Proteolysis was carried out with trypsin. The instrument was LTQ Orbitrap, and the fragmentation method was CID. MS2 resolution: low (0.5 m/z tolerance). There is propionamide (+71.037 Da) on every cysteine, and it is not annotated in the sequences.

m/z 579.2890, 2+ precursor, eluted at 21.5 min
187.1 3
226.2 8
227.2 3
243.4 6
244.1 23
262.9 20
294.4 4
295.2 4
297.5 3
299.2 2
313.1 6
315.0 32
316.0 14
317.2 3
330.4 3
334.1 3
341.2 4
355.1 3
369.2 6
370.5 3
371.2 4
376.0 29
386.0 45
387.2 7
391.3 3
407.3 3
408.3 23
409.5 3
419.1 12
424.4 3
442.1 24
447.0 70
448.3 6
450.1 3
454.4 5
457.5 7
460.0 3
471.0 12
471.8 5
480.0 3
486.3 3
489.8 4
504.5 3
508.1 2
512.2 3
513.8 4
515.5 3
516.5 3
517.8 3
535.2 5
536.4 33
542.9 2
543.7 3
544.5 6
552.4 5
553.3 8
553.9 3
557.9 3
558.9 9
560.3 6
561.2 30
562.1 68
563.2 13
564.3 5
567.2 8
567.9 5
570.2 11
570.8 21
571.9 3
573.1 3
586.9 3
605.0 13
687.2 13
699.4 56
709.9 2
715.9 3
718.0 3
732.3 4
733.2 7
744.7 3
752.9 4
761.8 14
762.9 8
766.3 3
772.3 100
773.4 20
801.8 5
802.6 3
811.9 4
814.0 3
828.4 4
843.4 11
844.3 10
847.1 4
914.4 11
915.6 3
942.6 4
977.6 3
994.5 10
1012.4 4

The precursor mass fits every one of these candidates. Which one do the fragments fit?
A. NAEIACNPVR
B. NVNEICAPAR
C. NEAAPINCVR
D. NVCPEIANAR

Answer: C, NEAAPINCVR.

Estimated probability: 95%
Annotated peaks: 562.1 y4; 772.3 y6; 843.4 y7; 914.4 y8; 244.1 b2; 315.0 b3; 386.0 b4; 570.2 parent-H2O++; 387.2 b4 isotope; 563.2 y4 isotope; 773.4 y6 isotope; 915.6 y8 isotope